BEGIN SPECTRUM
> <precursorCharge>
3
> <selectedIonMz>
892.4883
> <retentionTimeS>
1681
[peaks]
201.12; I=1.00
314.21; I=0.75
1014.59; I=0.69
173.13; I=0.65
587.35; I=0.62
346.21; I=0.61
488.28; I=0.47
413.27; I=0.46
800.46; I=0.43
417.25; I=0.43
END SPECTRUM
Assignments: 173.13: a2+, 201.12: b2+, 314.21: b3+, 346.21: y3+, 413.27: b4+, 417.25: y4+, 488.28: y5+, 587.35: y6+, 800.46: y8+, 1014.59: y10+
Sequence: SILVIADHNNQTLNGATLNVVAAAQK (fairly high)
Mods: none; Monoisotopic mass: 2674.4402 Da; Precursor mass error: +1.1 ppm; Bond coverage: 9 of 25; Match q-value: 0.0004; Neutral mass: 2674.443 Da; Residues the ladder does not order: S1-I2, I5-A16, T17-L18, N19-V20, A24-K26

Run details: The sample: material: biological traces on historical clothing; extract: SDS-PAGE single band, trypsin digest. Proteins were subjected to digestion with trypsin. Instrument | Orbitrap Astral.